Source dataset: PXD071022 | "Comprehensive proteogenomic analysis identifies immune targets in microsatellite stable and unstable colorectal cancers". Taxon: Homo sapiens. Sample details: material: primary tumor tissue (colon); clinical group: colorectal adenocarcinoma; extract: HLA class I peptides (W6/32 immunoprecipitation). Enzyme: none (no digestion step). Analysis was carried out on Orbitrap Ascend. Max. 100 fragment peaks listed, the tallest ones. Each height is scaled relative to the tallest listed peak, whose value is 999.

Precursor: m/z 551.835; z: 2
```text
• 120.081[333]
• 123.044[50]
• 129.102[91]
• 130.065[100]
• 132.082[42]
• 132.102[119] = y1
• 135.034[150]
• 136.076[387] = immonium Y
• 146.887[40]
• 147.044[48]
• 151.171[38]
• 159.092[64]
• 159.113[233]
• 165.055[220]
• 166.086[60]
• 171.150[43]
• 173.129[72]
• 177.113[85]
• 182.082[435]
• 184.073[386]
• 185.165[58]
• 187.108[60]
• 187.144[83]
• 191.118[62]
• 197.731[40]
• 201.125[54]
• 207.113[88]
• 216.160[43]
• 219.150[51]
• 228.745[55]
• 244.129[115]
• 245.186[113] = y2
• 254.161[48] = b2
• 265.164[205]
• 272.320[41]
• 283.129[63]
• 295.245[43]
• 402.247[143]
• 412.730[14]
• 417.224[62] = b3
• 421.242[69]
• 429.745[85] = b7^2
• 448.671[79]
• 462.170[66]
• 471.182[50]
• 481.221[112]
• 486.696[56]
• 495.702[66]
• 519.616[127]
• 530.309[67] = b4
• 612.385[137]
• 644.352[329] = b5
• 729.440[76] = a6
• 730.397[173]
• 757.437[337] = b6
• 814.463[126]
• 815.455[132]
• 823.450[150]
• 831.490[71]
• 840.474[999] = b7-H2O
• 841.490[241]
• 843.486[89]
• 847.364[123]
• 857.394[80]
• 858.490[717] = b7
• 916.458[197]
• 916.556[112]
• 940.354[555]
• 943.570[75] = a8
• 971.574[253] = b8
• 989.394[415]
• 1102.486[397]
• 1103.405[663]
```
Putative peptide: RPYINITIL
Estimated probability: 99%
Calculated monoisotopic mass: 1101.6546 Da | Explained intensity: 31% | Cleavages seen: 7 of 8 | Taxon: Homo sapiens